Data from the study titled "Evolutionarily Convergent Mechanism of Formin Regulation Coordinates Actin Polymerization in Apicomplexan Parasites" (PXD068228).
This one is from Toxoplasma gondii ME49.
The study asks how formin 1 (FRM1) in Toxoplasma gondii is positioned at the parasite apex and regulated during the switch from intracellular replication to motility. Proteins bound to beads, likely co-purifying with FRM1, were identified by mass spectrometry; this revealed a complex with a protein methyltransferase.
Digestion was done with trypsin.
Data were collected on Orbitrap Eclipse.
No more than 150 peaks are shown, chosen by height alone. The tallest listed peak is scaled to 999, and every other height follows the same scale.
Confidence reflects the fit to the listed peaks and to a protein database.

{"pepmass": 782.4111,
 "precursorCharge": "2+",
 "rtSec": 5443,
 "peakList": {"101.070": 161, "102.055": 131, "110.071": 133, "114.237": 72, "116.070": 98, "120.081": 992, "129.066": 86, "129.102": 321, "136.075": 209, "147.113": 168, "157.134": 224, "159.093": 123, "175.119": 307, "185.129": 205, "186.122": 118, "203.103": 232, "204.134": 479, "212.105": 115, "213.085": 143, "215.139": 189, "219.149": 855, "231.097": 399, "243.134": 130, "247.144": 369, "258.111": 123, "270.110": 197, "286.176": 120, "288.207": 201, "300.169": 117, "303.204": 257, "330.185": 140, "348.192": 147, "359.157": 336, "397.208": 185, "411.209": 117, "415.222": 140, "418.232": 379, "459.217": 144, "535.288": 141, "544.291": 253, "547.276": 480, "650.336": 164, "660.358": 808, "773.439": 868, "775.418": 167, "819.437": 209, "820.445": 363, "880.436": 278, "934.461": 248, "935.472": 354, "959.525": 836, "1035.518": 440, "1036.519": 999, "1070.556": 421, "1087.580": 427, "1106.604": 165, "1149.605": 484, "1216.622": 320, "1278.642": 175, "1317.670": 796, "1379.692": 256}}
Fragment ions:
147.113 y1
204.134 y2
303.204 y3
418.232 y4
547.276 y5
660.358 y6
773.439 y7
959.525 y8
1087.580 y9
544.291 y9++
1216.622 y10
1317.670 y11
247.144 b2
348.192 b3
129.102 y1-H2O
186.122 y2-H2O
286.176 y3-NH3
1070.556 y9-NH3
535.288 y9-H2O++
650.336 y11-H2O++
330.185 b3-H2O
459.217 b4-H2O
219.149 a2
203.103 int TE-CO
213.085 int TE-H2O
215.139 int LE-CO
231.097 int TE
243.134 int LE
258.111 int EQ
300.169 int WL
359.157 int TEQ
101.070 imm(Q)
102.055 imm(E)
120.081 imm(F)
159.093 imm(W)
Peptide: VFTEQWLLEDVGK, very likely, 90%
Mods: none; Chemical formula: C73H110N16O22; Monoisotopic mass: 1562.7981 Da; Share of listed intensity explained: 65%; Bonds covered: 11 of 12; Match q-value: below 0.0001; Protein: Peptidase M16 middle/third domain-containing protein (TGME49_314850, S8GBT0); Position in protein: 1042-1054; Organism: Toxoplasma gondii; Neutral mass: 1562.808 Da; Order taken from the database: V1-F2